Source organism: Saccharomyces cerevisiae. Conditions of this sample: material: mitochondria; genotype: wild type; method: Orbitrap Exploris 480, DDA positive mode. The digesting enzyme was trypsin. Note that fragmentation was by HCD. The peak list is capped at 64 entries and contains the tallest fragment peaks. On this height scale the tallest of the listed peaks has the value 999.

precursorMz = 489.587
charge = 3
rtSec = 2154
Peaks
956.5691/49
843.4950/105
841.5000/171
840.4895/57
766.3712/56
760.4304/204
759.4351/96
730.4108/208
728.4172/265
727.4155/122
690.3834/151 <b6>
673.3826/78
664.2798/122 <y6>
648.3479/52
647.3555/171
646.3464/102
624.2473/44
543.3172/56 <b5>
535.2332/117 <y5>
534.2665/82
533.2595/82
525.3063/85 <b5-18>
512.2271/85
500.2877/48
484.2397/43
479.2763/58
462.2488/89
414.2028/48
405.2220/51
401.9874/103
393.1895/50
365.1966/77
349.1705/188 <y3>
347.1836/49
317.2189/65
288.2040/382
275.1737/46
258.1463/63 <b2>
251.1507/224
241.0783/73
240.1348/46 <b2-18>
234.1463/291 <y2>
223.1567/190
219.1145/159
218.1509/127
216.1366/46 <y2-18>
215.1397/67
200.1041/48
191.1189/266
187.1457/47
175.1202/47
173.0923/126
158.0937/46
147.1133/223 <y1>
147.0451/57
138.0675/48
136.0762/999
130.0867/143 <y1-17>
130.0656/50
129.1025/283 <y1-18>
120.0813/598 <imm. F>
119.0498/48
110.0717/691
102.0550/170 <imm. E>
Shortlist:
1. KEIATFLEGEN[Deamidated]SK | confident, 99%
Mods: deamidation on N11
Theoretical neutral mass: 1465.7300 Da
Matched intensity: 29%
Bonds covered: 8 of 12
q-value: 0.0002
Species: Saccharomyces cerevisiae
Order taken from the database: K1-E2, I3-T5, G9-E10